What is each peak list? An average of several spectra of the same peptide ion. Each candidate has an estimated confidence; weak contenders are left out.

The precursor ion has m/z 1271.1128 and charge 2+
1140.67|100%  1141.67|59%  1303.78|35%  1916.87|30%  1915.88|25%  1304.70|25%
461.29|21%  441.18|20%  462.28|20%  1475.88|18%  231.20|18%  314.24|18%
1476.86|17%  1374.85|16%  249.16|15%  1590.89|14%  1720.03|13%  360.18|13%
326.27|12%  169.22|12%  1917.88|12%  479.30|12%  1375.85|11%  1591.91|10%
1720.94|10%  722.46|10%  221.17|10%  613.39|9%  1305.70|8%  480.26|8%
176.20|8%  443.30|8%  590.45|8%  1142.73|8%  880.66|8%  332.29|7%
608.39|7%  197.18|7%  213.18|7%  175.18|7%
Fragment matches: 175.18 y1, 722.46 y6, 880.66 y8, 1140.67 y10, 1303.78 y11, 1374.85 y12, 1475.88 y13, 1590.89 y14, 1720.03 y15, 1915.88 y17, 249.16 b2, 479.30 b4, 231.20 b2-H2O, 360.18 b3-H2O, 461.29 b4-H2O, 608.39 b5-H2O, 221.17 a2, 1141.67 y10 M+1, 1304.70 y11 M+1, 1375.85 y12 M+1, 1476.86 y13 M+1, 1591.91 y14 M+1, 1720.94 y15 M+1, 1916.87 y17 M+1
Rank 1: FTETFPVEDTAYPYSAFITSVR, 99%
Modifications: none | Molecular formula: C119H169N25O37 | Theoretical neutral mass: 2540.2111 Da | Cleavages seen: 12 of 21 | Residues whose order the peaks leave open: F1-T2, E3-T4, P6-V7, P13-Y14, S15-A16, F17-V21

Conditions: The sample originates from Zea mays. Fragmentation was done with HCD. The fragment scans are low resolution (about ±0.5 m/z).